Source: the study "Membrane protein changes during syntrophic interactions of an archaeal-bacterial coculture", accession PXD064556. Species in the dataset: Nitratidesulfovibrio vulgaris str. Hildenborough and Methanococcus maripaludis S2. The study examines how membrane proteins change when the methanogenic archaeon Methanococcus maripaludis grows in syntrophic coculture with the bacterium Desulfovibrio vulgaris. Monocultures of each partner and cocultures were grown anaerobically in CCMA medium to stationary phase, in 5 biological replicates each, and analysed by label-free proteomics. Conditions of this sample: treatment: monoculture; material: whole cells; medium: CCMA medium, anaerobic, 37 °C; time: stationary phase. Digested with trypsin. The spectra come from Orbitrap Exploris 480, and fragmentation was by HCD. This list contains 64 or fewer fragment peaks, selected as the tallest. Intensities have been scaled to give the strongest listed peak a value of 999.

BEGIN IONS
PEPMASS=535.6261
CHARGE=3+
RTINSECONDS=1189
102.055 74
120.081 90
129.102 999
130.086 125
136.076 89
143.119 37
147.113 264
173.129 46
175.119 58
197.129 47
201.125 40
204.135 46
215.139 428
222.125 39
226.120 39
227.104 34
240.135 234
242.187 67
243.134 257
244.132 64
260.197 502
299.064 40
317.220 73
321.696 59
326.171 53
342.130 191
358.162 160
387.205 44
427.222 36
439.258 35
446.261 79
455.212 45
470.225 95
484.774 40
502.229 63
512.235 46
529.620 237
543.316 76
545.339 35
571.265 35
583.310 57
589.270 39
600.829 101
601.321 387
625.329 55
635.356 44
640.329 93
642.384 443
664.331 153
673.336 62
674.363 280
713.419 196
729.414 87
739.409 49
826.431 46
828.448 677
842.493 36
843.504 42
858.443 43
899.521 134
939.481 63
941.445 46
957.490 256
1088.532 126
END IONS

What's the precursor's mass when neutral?
The calculation (m/z − 1.00728) × 3 returns 1603.856 Da.

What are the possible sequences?
EKFDSVGLKPEDIK (confidence 0.99)

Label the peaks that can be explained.
129.102: y1-H2O
260.197: y2
601.321: y5
674.363: y12++
147.113: y1
529.620: precursor-H2O+++
240.135: b2-H2O
342.130: PED internal
664.331: b12-H2O++
899.521: y8
130.086: y1-NH3
600.829: y11++
470.225: KPED internal
120.081: imm(F)
729.414: y6
543.316: y10++
102.055: a1
242.187: y2-H2O
502.229: b4-H2O
673.336: b12++
583.310: y5-H2O
455.212: PEDI internal
387.205: b3-H2O
858.443: b8-H2O
842.493: y7
Further peaks fit a co-eluting peptide: LEDAPVELGK/2 at m/z 535.79, with y2 204.135, b2 243.134, y3 317.220, b3 358.162, y4 446.261, y6 642.384, y7 713.419, y8 828.448, y9 957.490